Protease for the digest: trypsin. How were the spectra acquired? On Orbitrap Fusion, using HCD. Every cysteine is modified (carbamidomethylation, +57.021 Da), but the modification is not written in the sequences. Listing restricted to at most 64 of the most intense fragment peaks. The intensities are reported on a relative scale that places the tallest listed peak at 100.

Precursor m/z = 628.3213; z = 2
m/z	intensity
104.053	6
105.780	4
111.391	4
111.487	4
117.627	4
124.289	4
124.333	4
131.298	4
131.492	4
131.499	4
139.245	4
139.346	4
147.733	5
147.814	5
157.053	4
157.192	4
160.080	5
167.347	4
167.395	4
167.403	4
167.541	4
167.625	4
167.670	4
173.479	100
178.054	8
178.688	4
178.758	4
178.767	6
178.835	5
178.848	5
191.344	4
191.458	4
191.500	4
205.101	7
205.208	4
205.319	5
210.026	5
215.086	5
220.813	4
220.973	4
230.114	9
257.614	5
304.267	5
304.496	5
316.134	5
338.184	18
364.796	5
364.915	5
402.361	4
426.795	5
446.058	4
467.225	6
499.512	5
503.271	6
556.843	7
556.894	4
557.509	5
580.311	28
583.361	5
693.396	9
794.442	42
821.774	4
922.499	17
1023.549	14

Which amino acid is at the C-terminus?
R (arginine).

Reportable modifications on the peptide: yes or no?
No reportable modification.

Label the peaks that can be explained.
338.18 = y2 +YR | 467.23 = y3 +E | 580.31 = y4 +I | 693.40 = y5 +I | 794.44 = y6 +T | 922.50 = y7 +Q | 1023.55 = y8 +T | 503.27 = y8-H2O 2+ | 215.09 = b2-H2O | 316.13 = b3-H2O | 205.10 = a2 | 104.05 = immonium M

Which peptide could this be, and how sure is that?
MTTQTIIEYR
Certainty: very strong

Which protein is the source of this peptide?
DNA-directed RNA polymerase subunit beta' (rpoC, Q727C6), residues 1051 to 1060.

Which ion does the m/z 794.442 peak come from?
The identity of the m/z 794.442 peak is y6: the last 6 residues (TIIEYR), charge 1+.

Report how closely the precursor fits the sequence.
Theoretical m/z = 628.3212, thus error = +0.2 ppm.

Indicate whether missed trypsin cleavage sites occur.
There are none.